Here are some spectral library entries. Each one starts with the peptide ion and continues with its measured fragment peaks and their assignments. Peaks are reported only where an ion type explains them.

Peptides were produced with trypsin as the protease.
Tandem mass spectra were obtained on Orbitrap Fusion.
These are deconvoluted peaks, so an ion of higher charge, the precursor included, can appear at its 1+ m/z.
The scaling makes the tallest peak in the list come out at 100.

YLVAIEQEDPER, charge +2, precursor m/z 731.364
<peaks>
1) 136.076   71 [Y immonium]
2) 171.113   14 [internal-VA]
3) 175.119   20 [y1+]
4) 213.161   7 [internal-LV]
5) 249.159   100 [a2+]
6) 277.155   96 [b2+]
7) 284.198   10 [internal-LVA]
8) 376.223   33 [b3+]
9) 401.215   88 [y3+]
10) 447.259   15 [b4+]
11) 516.243   7 [y4+]
12) 645.292   7 [y5+]
13) 773.336   22 [y6+]
14) 884.369   6 [y7-H2O+]
15) 902.387   55 [y7+]
16) 1015.466   41 [y8+]
17) 1086.508   45 [y9+]
18) 1185.584   29 [y10+]
</peaks>
Certainty: high, 99%

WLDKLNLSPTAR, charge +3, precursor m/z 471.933
<peaks>
1) 159.091   59 [W immonium]
2) 175.120   49 [y1+]
3) 272.175   17 [a2+]
4) 444.255   100 [y4+]
5) 531.290   30 [y5+]
6) 644.375   17 [y6+]
7) 758.410   23 [y7+]
8) 871.514   9 [y8+]
</peaks>
Certainty: high, 99%